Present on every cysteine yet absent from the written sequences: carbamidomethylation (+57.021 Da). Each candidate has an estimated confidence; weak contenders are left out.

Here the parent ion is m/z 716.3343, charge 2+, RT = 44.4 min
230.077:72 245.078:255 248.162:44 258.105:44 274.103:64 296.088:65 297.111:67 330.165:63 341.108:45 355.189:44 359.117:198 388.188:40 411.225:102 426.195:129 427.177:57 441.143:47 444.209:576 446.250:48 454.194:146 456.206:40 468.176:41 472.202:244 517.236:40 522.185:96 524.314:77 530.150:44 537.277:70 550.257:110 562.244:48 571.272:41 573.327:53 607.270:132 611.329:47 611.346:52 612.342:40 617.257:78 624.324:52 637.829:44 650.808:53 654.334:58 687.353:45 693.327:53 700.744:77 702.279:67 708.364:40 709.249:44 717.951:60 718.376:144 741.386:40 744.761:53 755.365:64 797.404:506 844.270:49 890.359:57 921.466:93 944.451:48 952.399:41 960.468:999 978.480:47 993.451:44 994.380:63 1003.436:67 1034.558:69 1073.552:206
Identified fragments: y8 (960.468), a5 (444.209), y7 (797.404), int. DE (245.078), b5 (472.202), y9 (1073.552), b4 (359.117), b5-H2O (454.194), y3 (411.225), b6-H2O (617.257), y4 (524.314), b3 (230.077), y9^2 (537.277), b10-H2O (1003.436), int. GES (274.103), int. ESI (330.165), b9-H2O (890.359), y11-NH3^2 (650.808), y5 (611.346), b4-H2O (341.108), y2 (248.162)
Top hit: GGDEIYGESIYTK, probability 99%
Chemical formula: C63H94N14O24 | Calculated mass: 1430.6565 Da | Error: -1.7 ppm | Bond coverage: 8 of 12 | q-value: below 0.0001

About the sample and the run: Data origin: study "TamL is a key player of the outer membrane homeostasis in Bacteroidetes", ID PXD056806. In terms of species, the sample is from Flavobacterium johnsoniae. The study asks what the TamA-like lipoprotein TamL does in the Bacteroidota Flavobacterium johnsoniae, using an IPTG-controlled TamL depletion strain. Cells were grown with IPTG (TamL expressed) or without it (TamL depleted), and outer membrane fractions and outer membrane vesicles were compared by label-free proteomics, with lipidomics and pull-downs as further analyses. Experimental condition: medium: CYE medium. Digestion was done with trypsin. Instrument | timsTOF Pro.